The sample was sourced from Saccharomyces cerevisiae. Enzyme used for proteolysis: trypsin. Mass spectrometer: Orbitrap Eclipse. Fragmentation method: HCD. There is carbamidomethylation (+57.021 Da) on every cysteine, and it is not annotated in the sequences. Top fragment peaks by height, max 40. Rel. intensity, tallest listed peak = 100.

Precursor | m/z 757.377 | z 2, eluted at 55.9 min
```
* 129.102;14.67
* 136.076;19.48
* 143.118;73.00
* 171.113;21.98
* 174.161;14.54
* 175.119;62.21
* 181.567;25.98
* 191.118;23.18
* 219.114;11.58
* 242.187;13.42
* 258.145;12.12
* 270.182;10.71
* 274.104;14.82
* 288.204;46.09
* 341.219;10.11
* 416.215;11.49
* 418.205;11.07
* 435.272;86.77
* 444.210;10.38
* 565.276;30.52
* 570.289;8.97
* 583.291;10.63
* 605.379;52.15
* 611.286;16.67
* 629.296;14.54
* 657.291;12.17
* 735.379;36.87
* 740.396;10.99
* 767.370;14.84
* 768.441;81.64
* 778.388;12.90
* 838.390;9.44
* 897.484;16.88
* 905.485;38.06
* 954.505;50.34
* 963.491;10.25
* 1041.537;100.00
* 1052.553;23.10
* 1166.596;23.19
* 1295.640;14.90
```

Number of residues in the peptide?
A total of 11 residues.

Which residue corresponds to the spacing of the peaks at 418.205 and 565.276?
Spacing 147.071 -> phenylalanine (F), residue mass 147.068.

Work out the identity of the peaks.
175.119 -> y1 | 418.205 -> y3 | 565.276 -> y4 | 735.379 -> y5 | 905.485 -> y6 | 1052.553 -> y7 | 1166.596 -> y8 | 1295.640 -> y9 | 219.114 -> b2 | 191.118 -> a2 | 143.118 -> imm(K(ac))

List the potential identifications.
AFENFK[+42.0106]K[+42.0106]FNER
Probability: 0.90

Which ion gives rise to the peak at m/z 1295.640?
mz=1295.640; ion=y9; description=the last 9 residues (ENFKKFNER), charge 1+

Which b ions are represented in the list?
b2.

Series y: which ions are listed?
y1, y3, y4, y5, y6, y7, y8 and y9.